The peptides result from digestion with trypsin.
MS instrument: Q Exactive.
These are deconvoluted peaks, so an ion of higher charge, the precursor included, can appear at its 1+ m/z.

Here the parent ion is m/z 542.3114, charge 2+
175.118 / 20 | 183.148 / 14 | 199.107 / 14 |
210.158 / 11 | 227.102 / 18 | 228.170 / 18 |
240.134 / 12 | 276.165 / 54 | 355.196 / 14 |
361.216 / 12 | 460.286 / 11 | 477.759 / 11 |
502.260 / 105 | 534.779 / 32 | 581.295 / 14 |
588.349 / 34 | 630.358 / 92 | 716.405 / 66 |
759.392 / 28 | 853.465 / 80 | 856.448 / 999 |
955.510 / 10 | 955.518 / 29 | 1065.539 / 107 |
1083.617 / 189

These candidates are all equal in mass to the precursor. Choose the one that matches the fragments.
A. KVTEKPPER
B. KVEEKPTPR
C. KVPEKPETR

The answer is C, KVPEKPETR.

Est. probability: 99%
Peak assignments:
  175.118 y1
  199.107 PE-CO internal
  210.158 b2-H2O
  227.102 PE internal
  228.170 b2
  276.165 y2
  355.196 PEK internal
  502.260 y4
  630.358 y5
  759.392 y6
  856.448 y7
  955.518 y8
  1083.617 precursor